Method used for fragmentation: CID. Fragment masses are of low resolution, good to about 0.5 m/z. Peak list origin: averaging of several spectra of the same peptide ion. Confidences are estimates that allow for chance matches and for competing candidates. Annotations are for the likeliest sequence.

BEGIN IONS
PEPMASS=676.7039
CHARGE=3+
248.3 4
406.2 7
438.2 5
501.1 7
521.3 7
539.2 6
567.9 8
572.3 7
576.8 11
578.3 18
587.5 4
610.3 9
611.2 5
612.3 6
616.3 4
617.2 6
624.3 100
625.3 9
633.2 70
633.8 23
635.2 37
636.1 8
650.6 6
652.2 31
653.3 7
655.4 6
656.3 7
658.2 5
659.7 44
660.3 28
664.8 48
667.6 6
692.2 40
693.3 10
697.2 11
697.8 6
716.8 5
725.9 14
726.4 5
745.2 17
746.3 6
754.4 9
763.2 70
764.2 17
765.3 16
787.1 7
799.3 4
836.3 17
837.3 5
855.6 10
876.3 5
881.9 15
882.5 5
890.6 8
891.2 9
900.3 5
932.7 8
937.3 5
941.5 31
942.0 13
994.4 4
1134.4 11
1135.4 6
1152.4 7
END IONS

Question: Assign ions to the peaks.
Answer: 406.2 y4 | 578.3 y6 +GD | 635.2 y7 +G | 692.2 y8 +G | 763.2 y9 +A | 876.3 y10 +I | 438.2 b4 | 539.2 b5 +T | 652.2 b6 +I | 836.3 b8 +LA | 937.3 b9 +T | 994.4 b10 +G | 1152.4 b12 +GT | 576.8 b12(2+) | 633.2 b13(2+) +I | 697.2 b15(2+) +AG | 725.9 b16(2+) +G | 754.4 b17(2+) +G | 855.6 b19(2+) +DS | 891.2 b20(2+) +A | 941.5 b21(2+) +T | 617.2 y7-H2O | 567.9 b12-H2O(2+) | 659.7 b14-H2O(2+) | 716.8 b16-H2O(2+) | 881.9 b20-H2O(2+) | 624.3 b13-H2O(2+) or a6 | 745.2 y9-H2O or y17(2+) | 636.1 y7 M+1 | 653.3 b6 M+1 | 693.3 y8 M+1 | 764.2 y9 M+1 | 837.3 b8 M+1

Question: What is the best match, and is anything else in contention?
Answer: LPNITILATGGTIAGGGDSATK
Reliability: confident

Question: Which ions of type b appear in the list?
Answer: b4, b5, b6, b8, b9, b10, b12, b13, b15, b16, b17, b19, b20 and b21.